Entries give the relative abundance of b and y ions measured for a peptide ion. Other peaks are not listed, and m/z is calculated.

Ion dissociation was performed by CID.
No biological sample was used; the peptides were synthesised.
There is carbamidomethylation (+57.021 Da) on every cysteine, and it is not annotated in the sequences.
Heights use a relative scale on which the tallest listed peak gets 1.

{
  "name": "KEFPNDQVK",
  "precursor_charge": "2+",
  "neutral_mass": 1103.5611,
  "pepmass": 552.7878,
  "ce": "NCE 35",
  "peak_list": [[245.137,0.008,"y4²⁺"],[246.181,0.031,"y2"],[258.145,0.065,"b2"],[302.158,0.006,"y5²⁺"],[350.685,0.059,"y6²⁺"],[374.240,0.249,"y3"],[405.213,0.266,"b3"],[424.219,0.064,"y7²⁺"],[430.201,0.014,"b7²⁺"],[479.735,0.039,"b8²⁺"],[489.267,0.066,"y4"],[502.266,0.023,"b4"],[603.310,0.061,"y5"],[616.309,0.011,"b5"],[700.362,0.828,"y6"],[731.336,0.486,"b6"],[847.431,1.000,"y7"],[859.394,0.101,"b7"],[958.463,0.378,"b8"],[976.473,0.895,"y8"]]
}

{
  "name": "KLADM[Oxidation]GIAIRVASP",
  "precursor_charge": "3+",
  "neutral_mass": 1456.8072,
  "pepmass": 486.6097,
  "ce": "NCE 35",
  "peak_list": [[157.115,0.003,"b3²⁺"],[203.103,0.126,"y2"],[242.186,0.026,"b2"],[265.158,0.001,"y5²⁺"],[274.140,0.001,"y3"],[288.147,0.004,"b5²⁺"],[313.223,0.006,"b3"],[316.657,0.004,"b6²⁺"],[321.700,0.004,"y6²⁺"],[357.219,0.015,"y7²⁺"],[373.199,0.058,"b7²⁺"],[373.208,0.058,"y4"],[408.718,0.018,"b8²⁺"],[428.250,0.010,"b4"],[442.272,0.016,"y9²⁺"],[465.260,0.028,"b9²⁺"],[529.309,0.011,"y5"],[543.310,0.019,"b10²⁺"],[573.303,0.004,"y11²⁺"],[575.286,0.008,"b5"],[592.845,0.015,"b11²⁺"],[608.821,0.005,"y12²⁺"],[628.363,1.000,"b12²⁺"],[632.307,0.023,"b6"],[642.393,0.015,"y6"],[665.363,0.012,"y13²⁺"],[671.879,0.340,"b13²⁺"],[713.430,0.045,"y7"],[745.391,0.019,"b7"],[816.428,0.006,"b8"],[826.515,0.006,"y8"],[883.536,0.001,"y9"],[929.512,0.001,"b9"],[1030.571,0.001,"y10"]]
}

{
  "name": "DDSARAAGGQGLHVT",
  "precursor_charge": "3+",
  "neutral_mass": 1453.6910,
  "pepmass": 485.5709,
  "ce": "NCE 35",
  "peak_list": [[178.600,0.001,"y3²⁺"],[219.134,0.022,"y2"],[231.061,0.231,"b2"],[235.142,0.001,"y4²⁺"],[263.653,0.022,"y5²⁺"],[273.119,0.011,"b5²⁺"],[308.638,0.030,"b6²⁺"],[318.093,0.086,"b3"],[327.682,0.099,"y6²⁺"],[344.156,0.235,"b7²⁺"],[356.193,0.262,"y3"],[372.667,0.077,"b8²⁺"],[384.704,0.121,"y8²⁺"],[389.130,0.015,"b4"],[401.178,0.143,"b9²⁺"],[420.222,0.055,"y9²⁺"],[455.741,0.036,"y10²⁺"],[465.207,0.178,"b10²⁺"],[469.277,0.081,"y4"],[493.718,0.067,"b11²⁺"],[526.298,0.468,"y5"],[533.791,0.102,"y11²⁺"],[545.231,0.033,"b5"],[550.260,0.178,"b12²⁺"],[569.310,0.328,"y12²⁺"],[612.826,1.000,"y13²⁺"],[616.269,0.043,"b6"],[618.789,0.080,"b13²⁺"],[654.357,0.077,"y6"],[668.324,0.219,"b14²⁺"],[670.339,0.086,"y14²⁺"],[687.306,0.124,"b7"],[711.378,0.054,"y7"],[744.327,0.053,"b8"],[768.400,0.247,"y8"],[801.349,0.043,"b9"],[839.437,0.010,"y9"],[910.474,0.004,"y10"],[929.407,0.006,"b10"],[986.429,0.004,"b11"],[1099.513,0.001,"b12"]]
}

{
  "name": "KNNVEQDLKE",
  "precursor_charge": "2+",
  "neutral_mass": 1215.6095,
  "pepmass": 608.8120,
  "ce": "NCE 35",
  "peak_list": [[243.145,0.036,"b2"],[276.155,0.173,"y2"],[293.153,0.003,"b5²⁺"],[316.666,0.001,"y5²⁺"],[357.182,0.040,"b6²⁺"],[357.188,0.040,"b3"],[381.187,0.001,"y6²⁺"],[389.239,0.479,"y3"],[414.696,0.019,"b7²⁺"],[430.722,0.002,"y7²⁺"],[456.257,0.089,"b4"],[471.238,0.015,"b8²⁺"],[504.266,0.079,"y4"],[535.285,0.045,"b9²⁺"],[544.765,0.120,"y9²⁺"],[585.299,0.117,"b5"],[632.325,0.088,"y5"],[713.358,0.081,"b6"],[761.368,0.191,"y6"],[828.385,1.000,"b7"],[860.436,0.059,"y7"],[941.469,0.880,"b8"],[974.479,0.107,"y8"],[1069.564,0.068,"b9"],[1088.522,0.388,"y9"]]
}

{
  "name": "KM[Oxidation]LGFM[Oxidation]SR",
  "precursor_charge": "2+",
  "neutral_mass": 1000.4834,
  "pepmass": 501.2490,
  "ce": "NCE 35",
  "peak_list": [[175.119,0.020,"y1"],[262.151,0.049,"y2"],[276.138,0.074,"b2"],[297.159,0.003,"b5²⁺"],[307.142,0.005,"y5²⁺"],[363.684,0.008,"y6²⁺"],[389.222,0.040,"b3"],[409.186,0.044,"y3"],[437.202,0.414,"y7²⁺"],[446.243,0.008,"b4"],[556.255,0.068,"y4"],[593.312,0.015,"b5"],[613.276,0.382,"y5"],[726.360,0.604,"y6"],[740.347,0.014,"b6"],[827.379,0.016,"b7"],[873.396,1.000,"y7"]]
}

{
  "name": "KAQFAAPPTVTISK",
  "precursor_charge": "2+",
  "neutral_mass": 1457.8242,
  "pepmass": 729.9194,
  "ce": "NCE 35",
  "peak_list": [[234.145,0.036,"y2"],[328.198,0.032,"b3"],[347.229,0.096,"y3"],[373.226,0.042,"y7²⁺"],[406.227,0.011,"b8²⁺"],[421.753,0.023,"y8²⁺"],[448.277,0.095,"y4"],[457.271,0.032,"y9²⁺"],[475.266,0.065,"b4"],[506.285,0.014,"b10²⁺"],[546.303,0.152,"b5"],[547.345,0.086,"y5"],[556.809,0.051,"b11²⁺"],[566.324,0.065,"y11²⁺"],[613.351,0.015,"b12²⁺"],[617.341,0.509,"b6"],[630.353,0.038,"y12²⁺"],[648.393,0.039,"y6"],[656.867,0.048,"b13²⁺"],[714.393,0.080,"b7"],[745.445,0.023,"y7"],[811.446,0.014,"b8"],[842.498,1.000,"y8"],[912.494,0.033,"b9"],[913.535,0.375,"y9"],[984.572,0.247,"y10"],[1011.562,0.105,"b10"],[1112.610,0.070,"b11"],[1131.641,0.149,"y11"],[1225.694,0.080,"b12"],[1259.699,0.013,"y12"],[1312.726,0.049,"b13"],[1330.737,0.084,"y13"]]
}